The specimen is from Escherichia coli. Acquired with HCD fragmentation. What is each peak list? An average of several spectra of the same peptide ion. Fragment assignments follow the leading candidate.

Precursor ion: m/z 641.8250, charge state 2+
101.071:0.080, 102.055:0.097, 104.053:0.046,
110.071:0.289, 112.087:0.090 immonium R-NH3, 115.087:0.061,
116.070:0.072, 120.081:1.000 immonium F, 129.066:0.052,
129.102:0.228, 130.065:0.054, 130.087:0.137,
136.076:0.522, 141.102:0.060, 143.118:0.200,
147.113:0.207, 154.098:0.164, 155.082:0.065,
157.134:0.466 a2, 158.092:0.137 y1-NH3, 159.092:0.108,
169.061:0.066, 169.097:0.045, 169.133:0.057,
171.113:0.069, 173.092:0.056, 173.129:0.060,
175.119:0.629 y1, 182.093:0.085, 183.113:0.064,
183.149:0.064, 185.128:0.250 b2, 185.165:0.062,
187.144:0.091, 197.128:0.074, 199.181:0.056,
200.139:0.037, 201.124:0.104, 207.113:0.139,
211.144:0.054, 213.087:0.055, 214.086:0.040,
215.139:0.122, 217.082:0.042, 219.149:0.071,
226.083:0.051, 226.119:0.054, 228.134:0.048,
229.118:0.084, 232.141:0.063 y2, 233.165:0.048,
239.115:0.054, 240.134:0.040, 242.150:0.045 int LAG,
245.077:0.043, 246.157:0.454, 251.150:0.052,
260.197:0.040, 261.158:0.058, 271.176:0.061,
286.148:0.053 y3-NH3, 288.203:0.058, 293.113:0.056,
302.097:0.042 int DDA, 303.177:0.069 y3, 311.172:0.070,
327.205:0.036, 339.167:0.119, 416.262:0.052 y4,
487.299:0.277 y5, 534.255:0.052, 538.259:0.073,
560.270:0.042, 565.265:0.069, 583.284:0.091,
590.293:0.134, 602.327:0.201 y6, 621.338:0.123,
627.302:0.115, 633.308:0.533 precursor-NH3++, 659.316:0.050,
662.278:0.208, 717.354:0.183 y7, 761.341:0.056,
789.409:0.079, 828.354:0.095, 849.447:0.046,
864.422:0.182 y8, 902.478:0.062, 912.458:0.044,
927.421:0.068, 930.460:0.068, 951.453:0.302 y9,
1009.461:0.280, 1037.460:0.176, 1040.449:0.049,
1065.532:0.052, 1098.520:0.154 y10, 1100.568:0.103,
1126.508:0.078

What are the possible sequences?
ALFSFDDALAGR (prob. 99%)